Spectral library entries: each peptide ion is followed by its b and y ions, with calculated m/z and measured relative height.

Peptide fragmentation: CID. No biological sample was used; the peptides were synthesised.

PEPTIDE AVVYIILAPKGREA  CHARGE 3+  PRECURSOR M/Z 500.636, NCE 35
(772.497,69) <b(7)> / (714.932,11) <y(13)++> / (665.398,999) <y(12)++> / (615.864,390) <y(11)++> / (546.329,11) <b(5)> / (534.844,172) <b(10)++> / (477.790,57) <y(9)++> / (433.245,23) <b(4)> / (421.248,23) <y(8)++> / (364.706,230) <y(7)++>
(329.188,23) <y(6)++> / (270.181,57) <b(3)> / (171.113,92) <b(2)>

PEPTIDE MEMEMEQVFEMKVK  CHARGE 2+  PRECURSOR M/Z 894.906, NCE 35
(1642.698,160) <b(13)> / (1543.630,30) <b(12)> / (1528.721,140) <y(12)> / (1415.535,110) <b(11)> / (1397.680,220) <y(11)> / (1284.495,120) <b(10)> / (1268.638,500) <y(10)> / (1155.452,130) <b(9)> / (1137.597,659) <y(9)> / (1008.555,739) <y(8)>
(909.315,80) <b(7)> / (880.496,500) <y(7)> / (829.385,210) <y(13)++> / (821.853,70) <b(13)++> / (781.428,889) <y(6)> / (764.864,999) <y(12)++> / (699.344,150) <y(11)++> / (652.214,90) <b(5)> / (634.359,370) <y(5)> / (569.302,20) <y(9)++>
(521.173,200) <b(4)> / (505.317,290) <y(4)> / (504.781,30) <y(8)++> / (392.131,200) <b(3)> / (374.276,130) <y(3)> / (261.090,130) <b(2)>

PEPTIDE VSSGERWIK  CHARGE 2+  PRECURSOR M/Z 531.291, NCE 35
(962.505,160) <y(8)> / (915.468,699) <b(8)> / (875.473,380) <y(7)> / (802.384,180) <b(7)> / (788.441,170) <y(6)> / (731.420,50) <y(5)> / (616.305,90) <b(6)> / (602.377,280) <y(4)> / (481.756,999) <y(8)++> / (460.204,40) <b(5)>
(458.238,40) <b(8)++> / (446.276,50) <y(3)> / (438.240,649) <y(7)++> / (401.696,30) <b(7)++> / (394.724,80) <y(6)++> / (274.140,10) <b(3)> / (260.197,40) <y(2)> / (187.108,70) <b(2)>

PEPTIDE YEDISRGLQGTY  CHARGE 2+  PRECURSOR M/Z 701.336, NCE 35
(1220.591,61) <b(11)> / (1119.543,154) <b(10)> / (1109.559,292) <y(10)> / (1062.521,999) <b(9)> / (994.532,92) <y(9)> / (934.463,707) <b(8)> / (881.448,446) <y(8)> / (821.379,61) <b(7)> / (794.416,108) <y(7)> / (764.357,246) <b(6)>
(638.314,108) <y(6)> / (610.799,815) <b(11)++> / (608.256,31) <b(5)> / (581.293,31) <y(5)> / (560.275,46) <b(10)++> / (555.283,31) <y(10)++> / (531.764,123) <b(9)++> / (521.224,92) <b(4)> / (468.209,261) <y(4)> / (467.735,15) <b(8)++>
(408.140,261) <b(3)> / (340.150,215) <y(3)> / (293.113,169) <b(2)> / (283.129,77) <y(2)>

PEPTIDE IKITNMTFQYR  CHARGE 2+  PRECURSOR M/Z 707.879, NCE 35
(1240.639,61) <b(10)> / (1173.572,753) <y(9)> / (1077.576,92) <b(9)> / (1060.488,645) <y(8)> / (959.440,277) <y(7)> / (949.518,61) <b(8)> / (845.397,169) <y(6)> / (802.449,46) <b(7)> / (714.357,230) <y(5)> / (701.401,92) <b(6)>
(651.337,415) <y(10)++> / (613.309,261) <y(4)> / (587.290,31) <y(9)++> / (570.361,77) <b(5)> / (539.292,31) <b(9)++> / (530.748,46) <y(8)++> / (480.224,46) <y(7)++> / (466.241,108) <y(3)> / (456.318,31) <b(4)> / (423.202,61) <y(6)++>
(355.270,138) <b(3)> / (338.182,999) <y(2)> / (242.186,108) <b(2)>

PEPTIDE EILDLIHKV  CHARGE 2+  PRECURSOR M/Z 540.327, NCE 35
(962.567,80) <b(8)> / (837.519,999) <y(7)> / (834.472,290) <b(7)> / (724.435,769) <y(6)> / (697.413,100) <b(6)> / (609.408,589) <y(5)> / (584.329,130) <b(5)> / (496.324,460) <y(4)> / (481.787,609) <b(8)++> / (475.805,190) <y(8)++>
(471.245,160) <b(4)> / (419.263,619) <y(7)++> / (383.240,679) <y(3)> / (362.721,90) <y(6)++> / (356.218,70) <b(3)> / (305.208,50) <y(5)++> / (248.666,40) <y(4)++> / (246.181,450) <y(2)> / (243.134,290) <b(2)>

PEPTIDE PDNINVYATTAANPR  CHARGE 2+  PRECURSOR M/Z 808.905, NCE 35
(1345.638,40) <b(13)> / (1231.595,20) <b(12)> / (1177.596,80) <y(11)> / (1160.558,20) <b(11)> / (1063.553,180) <y(10)> / (988.473,10) <b(9)> / (964.485,999) <y(9)> / (887.426,30) <b(8)> / (801.421,200) <y(8)> / (730.384,300) <y(7)>
(702.865,20) <y(13)++> / (653.325,110) <b(6)> / (629.337,160) <y(6)> / (554.257,50) <b(5)> / (528.289,100) <y(5)> / (457.252,80) <y(4)> / (440.214,20) <b(4)> / (386.215,50) <y(3)> / (327.130,30) <b(3)> / (272.172,60) <y(2)>